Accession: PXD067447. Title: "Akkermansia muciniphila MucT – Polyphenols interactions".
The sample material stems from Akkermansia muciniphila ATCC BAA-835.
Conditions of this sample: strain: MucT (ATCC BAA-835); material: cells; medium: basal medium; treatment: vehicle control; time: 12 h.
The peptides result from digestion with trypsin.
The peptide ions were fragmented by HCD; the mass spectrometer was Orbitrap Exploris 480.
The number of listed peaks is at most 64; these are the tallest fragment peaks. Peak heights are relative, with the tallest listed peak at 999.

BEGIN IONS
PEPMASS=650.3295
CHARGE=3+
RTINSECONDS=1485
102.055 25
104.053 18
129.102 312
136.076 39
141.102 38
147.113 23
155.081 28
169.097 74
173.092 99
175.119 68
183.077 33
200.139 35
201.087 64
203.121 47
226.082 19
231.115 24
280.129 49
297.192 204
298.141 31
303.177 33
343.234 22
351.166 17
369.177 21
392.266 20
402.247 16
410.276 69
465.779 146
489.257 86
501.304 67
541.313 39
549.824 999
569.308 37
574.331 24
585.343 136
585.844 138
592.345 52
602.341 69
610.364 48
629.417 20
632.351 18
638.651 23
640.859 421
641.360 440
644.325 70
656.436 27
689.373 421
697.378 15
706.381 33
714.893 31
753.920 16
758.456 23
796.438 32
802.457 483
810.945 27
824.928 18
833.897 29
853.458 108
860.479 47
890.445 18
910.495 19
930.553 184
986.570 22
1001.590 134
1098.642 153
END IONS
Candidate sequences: {"ENGGYQDAKEVEKVLNR": "90%"}
Modified residues: none
Molecular formula: C82H133N25O30
Share of listed intensity explained: 9%
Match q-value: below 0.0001
From protein: GreA/GreB family elongation factor (Amuc_0531, B2UNZ9)
Protein positions: 499-515
Explained peaks: a1 at 102.055, imm(Y) at 136.076, y1 at 175.119, b2-H2O at 226.082, y3 at 402.247, y15+++ at 569.308, y5 at 629.417, precursor-H2O+++ at 644.325, y12-NH3++ at 706.381, y12++ at 714.893, y6 at 758.456, y13++ at 796.438, y14++ at 824.928, y15++ at 853.458, y8 at 986.570
Apparently also in the isolation window: EAPAKLSLWQR (2+), giving b2 at 201.087, b3 at 298.141, y2 at 303.177, b4 at 369.177, y3 at 489.257, y4 at 602.341, y5 at 689.373, y6 at 802.457, y7 at 930.553, y8 at 1001.590, y9 at 1098.642